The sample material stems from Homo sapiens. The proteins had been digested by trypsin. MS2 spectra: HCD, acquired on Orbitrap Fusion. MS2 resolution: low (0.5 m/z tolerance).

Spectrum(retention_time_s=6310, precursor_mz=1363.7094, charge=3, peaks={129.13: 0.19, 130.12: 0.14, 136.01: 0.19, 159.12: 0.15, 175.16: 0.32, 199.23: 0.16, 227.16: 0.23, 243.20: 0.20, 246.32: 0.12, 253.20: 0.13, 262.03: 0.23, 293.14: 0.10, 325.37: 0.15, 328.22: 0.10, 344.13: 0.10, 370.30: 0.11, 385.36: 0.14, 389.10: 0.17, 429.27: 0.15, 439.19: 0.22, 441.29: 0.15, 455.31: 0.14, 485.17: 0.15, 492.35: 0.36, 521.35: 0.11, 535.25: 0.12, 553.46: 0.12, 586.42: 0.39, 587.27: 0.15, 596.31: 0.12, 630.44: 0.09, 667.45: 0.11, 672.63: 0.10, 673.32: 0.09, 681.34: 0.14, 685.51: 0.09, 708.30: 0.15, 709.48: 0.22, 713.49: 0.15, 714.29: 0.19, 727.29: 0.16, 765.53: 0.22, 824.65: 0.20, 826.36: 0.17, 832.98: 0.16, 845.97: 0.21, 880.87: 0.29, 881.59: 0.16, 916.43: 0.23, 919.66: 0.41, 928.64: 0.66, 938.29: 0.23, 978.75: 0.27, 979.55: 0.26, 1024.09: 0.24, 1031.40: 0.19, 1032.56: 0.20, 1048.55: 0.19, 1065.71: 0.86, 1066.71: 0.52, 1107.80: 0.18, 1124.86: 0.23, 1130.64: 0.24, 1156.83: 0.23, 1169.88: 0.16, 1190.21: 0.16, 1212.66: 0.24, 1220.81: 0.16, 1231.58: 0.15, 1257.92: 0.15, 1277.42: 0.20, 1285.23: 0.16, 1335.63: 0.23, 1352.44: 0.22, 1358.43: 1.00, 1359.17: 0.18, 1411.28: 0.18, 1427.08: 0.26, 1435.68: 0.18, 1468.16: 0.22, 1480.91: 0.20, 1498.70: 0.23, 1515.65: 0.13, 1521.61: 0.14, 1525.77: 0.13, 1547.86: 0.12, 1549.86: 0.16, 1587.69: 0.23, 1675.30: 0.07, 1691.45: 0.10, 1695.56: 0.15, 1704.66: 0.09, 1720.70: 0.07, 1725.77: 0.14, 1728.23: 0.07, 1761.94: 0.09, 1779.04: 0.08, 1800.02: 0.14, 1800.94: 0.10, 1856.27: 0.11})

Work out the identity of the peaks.
* 175.16 = y1
* 262.03 = y2
* 492.35 = y4
* 708.30 = y6
* 916.43 = y8
* 1031.40 = y9
* 1130.64 = y10
* 630.44 = y11++
* 1515.65 = y13
* 928.64 = y17++
* 1156.83 = y21++
* 1435.68 = y26++
* 227.16 = b2
* 455.31 = b4
* 1065.71 = b9
* 1547.86 = b14
* 1587.69 = b29++
* 1691.45 = b31++
* 344.13 = y3-NH3
* 1498.70 = y13-NH3
* 199.23 = a2
* 667.45 = b6 or b12++
* 919.66 = y25+++ or b8-H2O
* 1066.71 = b9 iso1

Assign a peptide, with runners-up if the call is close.
* LIIDVIRNQPGNTLTEILETPATAQQEVDHATDMVSR	secure, 99%